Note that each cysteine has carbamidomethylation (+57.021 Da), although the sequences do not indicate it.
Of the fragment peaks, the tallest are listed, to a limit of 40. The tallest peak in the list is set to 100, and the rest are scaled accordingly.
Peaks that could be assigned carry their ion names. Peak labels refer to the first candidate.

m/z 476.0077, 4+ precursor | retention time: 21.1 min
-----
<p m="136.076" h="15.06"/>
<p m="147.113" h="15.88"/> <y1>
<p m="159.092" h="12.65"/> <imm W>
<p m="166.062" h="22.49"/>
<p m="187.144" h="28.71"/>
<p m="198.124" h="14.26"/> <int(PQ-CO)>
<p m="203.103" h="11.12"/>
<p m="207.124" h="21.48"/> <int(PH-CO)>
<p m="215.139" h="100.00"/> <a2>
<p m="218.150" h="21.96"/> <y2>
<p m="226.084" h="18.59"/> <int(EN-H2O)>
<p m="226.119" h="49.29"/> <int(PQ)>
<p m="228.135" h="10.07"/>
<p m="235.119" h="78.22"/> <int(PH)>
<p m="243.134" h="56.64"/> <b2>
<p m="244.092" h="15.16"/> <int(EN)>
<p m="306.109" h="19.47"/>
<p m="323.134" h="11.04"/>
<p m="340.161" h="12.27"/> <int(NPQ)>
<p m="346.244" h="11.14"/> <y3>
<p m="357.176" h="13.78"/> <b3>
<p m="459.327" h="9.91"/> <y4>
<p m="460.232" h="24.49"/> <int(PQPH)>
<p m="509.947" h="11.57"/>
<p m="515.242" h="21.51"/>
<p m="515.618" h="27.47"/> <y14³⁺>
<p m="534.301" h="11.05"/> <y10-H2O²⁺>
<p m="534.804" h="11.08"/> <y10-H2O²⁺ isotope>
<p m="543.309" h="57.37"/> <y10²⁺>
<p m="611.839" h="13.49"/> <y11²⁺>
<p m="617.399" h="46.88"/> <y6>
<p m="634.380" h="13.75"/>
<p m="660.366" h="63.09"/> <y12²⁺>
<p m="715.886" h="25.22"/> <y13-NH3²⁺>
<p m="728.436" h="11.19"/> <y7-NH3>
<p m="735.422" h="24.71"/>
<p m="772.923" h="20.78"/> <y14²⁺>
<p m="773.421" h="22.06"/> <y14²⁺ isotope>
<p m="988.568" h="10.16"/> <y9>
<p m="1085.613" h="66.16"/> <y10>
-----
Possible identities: {"LENPQPHPGWQGTLKAK": "secure, 99%"}
Elemental formula: C86H133N25O24
Mass error: +3.2 ppm
Intensity explained: 82%
Protein's organism: Homo sapiens
Residues whose order the peaks leave open: L1-E2, P4-Q5, G9-Q11, G12-T13

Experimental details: The material is from Homo sapiens. Experimental condition: material: breast milk. For these spectra the fragmentation method was HCD.